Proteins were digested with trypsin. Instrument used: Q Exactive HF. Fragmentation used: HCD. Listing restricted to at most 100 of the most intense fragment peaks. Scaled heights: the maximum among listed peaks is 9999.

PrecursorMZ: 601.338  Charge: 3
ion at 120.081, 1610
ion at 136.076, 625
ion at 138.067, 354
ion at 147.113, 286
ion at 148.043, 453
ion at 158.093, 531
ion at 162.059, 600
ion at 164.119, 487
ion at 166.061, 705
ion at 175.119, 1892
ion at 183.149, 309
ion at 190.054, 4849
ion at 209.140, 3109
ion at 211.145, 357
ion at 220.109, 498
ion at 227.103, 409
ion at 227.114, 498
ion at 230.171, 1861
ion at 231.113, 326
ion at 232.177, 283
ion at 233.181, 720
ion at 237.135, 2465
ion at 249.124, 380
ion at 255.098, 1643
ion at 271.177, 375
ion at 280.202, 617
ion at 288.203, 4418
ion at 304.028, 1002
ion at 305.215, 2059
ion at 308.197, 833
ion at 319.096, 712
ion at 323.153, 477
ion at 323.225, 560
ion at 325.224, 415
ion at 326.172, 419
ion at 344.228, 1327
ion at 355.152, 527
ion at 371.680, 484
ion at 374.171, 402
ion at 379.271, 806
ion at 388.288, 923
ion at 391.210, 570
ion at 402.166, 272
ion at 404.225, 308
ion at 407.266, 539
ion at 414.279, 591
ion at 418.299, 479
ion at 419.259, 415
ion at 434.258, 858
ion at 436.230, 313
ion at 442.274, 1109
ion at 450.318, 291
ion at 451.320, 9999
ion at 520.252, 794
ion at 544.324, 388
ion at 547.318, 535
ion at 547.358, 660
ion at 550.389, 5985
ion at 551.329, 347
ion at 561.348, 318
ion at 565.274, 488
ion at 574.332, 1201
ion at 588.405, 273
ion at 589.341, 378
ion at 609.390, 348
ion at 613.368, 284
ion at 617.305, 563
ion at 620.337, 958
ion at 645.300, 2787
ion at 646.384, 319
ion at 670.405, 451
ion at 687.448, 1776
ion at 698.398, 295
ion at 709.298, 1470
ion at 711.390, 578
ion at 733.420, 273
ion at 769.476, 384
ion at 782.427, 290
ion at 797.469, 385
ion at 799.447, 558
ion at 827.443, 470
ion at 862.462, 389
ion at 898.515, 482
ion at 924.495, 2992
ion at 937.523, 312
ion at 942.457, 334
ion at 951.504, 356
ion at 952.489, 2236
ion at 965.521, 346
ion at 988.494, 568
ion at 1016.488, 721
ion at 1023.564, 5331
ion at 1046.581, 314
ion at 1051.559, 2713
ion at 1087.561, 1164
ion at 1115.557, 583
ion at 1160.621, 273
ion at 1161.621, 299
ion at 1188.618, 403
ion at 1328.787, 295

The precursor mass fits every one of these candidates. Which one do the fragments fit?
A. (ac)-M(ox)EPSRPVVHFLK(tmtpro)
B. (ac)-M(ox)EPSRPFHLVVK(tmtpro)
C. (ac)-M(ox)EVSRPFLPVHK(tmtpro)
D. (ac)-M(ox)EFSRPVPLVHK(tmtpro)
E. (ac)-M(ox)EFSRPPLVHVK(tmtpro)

(ac)-M(ox)EFSRPPLVHVK(tmtpro), choice E. Matched b and y ions by option: 3 for A, 4 for B, 6 for C, 9 for D and 11 for E.

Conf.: near certain
Peak assignments:
y1: 451.320
y2: 550.389
b1: 190.054
b5-CH4SO: 645.300
b9-CH4SO: 1051.559
b8-CH4SO: 952.489
tag ion: 305.215
y3: 687.448
b2-CH4SO: 255.098
Imm-F: 120.081
b5: 709.298
y3++: 344.228
a9: 1087.561
int. PPL: 308.197
int. EFSR: 520.252
b8: 1016.488
b2: 319.096
y7++: 547.358
a1: 162.059
b9: 1115.557
int. FSR: 391.210
a8: 988.494
int. PPLV: 407.266
b5++: 355.152
b10-CH4SO: 1188.618
int. PPLVH: 544.324
b3-CH4SO: 402.166